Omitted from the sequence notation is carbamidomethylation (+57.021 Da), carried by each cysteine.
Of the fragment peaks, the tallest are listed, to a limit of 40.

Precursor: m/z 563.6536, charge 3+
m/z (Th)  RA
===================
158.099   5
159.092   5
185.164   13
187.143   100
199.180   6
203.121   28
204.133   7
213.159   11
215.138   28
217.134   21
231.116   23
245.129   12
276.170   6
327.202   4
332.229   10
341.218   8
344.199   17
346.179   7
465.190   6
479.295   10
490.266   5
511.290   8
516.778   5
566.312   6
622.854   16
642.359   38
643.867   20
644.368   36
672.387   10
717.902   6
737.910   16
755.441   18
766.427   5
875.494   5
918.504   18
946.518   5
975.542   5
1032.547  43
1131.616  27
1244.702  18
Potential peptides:
#1 TLMVLVNYIYFKGK (99%)
Modifications: none | Calculated mass: 1687.9371 Da | Error: +1.1 ppm | Matched intensity: 78% | Bond coverage: 11 of 13 | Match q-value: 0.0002 | Precursor neutral mass: 1687.939 Da | Order not fixed by the main ion series: T1-L2, G13-K14
Fragment matches:
m/z 185.164: int. VL-CO
m/z 187.143: a2
m/z 203.121: int. MV-CO
m/z 204.133: y2
m/z 213.159: int. VL
m/z 215.138: b2
m/z 231.116: int. MV
m/z 245.129: int. LM
m/z 276.170: int. FK
m/z 327.202: int. LVN
m/z 332.229: y3
m/z 344.199: int. LMV
m/z 346.179: b3
m/z 479.295: y4
m/z 490.266: int. LVNY
m/z 516.778: y8 2+
m/z 566.312: y9 2+
m/z 622.854: y10 2+
m/z 642.359: y5
m/z 672.387: y11 2+
m/z 737.910: y12 2+
m/z 755.441: y6
m/z 918.504: y7
m/z 1032.547: y8
m/z 1131.616: y9
m/z 1244.702: y10

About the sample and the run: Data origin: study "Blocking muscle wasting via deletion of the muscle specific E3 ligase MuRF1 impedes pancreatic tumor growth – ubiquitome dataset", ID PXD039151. Origin (species): Mus musculus. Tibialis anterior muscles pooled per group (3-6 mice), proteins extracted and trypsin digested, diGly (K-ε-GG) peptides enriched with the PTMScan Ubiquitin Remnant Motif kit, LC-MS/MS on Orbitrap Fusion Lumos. Recorded for this sample: material: tibialis anterior muscle (pooled); extract: diGly (K-ε-GG) ubiquitin remnant peptide enrichment. Digestion enzyme: trypsin. Instrument: Orbitrap Fusion Lumos; fragmentation: HCD.